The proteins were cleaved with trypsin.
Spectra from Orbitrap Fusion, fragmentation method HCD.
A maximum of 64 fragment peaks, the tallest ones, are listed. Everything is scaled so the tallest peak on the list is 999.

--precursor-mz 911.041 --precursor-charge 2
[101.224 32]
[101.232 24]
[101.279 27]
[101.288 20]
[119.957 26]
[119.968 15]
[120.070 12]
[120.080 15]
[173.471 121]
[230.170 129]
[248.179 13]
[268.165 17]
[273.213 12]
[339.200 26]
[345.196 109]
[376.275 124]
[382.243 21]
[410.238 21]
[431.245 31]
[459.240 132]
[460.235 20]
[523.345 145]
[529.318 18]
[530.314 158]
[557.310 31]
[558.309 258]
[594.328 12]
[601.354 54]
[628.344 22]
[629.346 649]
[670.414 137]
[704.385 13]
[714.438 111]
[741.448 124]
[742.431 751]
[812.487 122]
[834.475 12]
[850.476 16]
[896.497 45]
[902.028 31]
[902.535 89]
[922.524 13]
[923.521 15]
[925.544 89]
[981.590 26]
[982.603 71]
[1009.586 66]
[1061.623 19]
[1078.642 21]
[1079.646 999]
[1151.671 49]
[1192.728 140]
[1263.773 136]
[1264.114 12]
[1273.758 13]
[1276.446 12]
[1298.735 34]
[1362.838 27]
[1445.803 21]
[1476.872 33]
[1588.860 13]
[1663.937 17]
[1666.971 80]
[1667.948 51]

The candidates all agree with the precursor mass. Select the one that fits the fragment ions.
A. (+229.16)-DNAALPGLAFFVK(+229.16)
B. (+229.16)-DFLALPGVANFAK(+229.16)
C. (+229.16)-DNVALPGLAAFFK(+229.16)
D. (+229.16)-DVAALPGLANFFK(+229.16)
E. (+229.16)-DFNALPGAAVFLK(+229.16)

(+229.16)-DNVALPGLAAFFK(+229.16), labeled C. The b and y ions that match come to 6 for A, 4 for B, 21 for C, 8 for D and 4 for E.

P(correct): 0.99
Peaks accounted for: [(120.080, "F immonium"), (230.170, "tag ion"), (268.165, "int. LPG"), (339.200, "int. ALPG"), (345.196, "b1"), (376.275, "y1"), (410.238, "int. PGLAA"), (431.245, "a2"), (459.240, "b2"), (523.345, "y2"), (530.314, "a3"), (557.310, "int. PGLAAF"), (558.309, "b3"), (601.354, "a4"), (629.346, "b4"), (670.414, "y3"), (714.438, "a5"), (741.448, "y4"), (742.431, "b5"), (812.487, "y5"), (896.497, "b7"), (902.028, "p-H2O^2"), (902.535, "p-NH3^2"), (981.590, "a8"), (982.603, "y7"), (1009.586, "b8"), (1079.646, "y8"), (1151.671, "b10"), (1192.728, "y9"), (1263.773, "y10"), (1298.735, "b11"), (1362.838, "y11"), (1445.803, "b12"), (1476.872, "y12")]